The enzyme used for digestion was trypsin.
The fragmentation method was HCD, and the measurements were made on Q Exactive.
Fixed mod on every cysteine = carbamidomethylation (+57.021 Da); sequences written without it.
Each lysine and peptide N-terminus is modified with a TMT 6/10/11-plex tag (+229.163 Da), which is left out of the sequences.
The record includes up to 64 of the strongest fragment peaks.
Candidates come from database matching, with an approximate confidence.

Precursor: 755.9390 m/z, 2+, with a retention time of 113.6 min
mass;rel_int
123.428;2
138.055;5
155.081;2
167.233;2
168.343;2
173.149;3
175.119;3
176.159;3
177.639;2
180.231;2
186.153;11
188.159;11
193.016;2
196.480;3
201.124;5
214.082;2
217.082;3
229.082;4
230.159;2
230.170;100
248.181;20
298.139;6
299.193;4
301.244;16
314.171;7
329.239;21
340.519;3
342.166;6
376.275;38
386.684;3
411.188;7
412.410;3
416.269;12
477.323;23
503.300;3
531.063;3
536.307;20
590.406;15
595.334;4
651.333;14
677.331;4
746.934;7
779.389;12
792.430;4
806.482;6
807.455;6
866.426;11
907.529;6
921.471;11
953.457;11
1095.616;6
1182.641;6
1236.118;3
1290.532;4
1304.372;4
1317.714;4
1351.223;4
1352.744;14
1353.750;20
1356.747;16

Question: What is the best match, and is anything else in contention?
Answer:
- VSSTTSELTK (firm)

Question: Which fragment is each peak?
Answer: cleaved tag at 230.170, a1 at 301.244, b1 at 329.239, y1 at 376.275, b2 at 416.269, y2 at 477.323, b3 at 503.300, y3 at 590.406, p-H2O 2+ at 746.934, b6 at 792.430, y5 at 806.482, y6 at 907.529, b7 at 921.471, y8 at 1095.616, y9 at 1182.641

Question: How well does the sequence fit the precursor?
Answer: Error in ppm: -1.4 (calculated m/z 755.9401).

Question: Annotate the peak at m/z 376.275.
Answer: It is y1 at m/z 376.275: the last residue (K), charge 1+.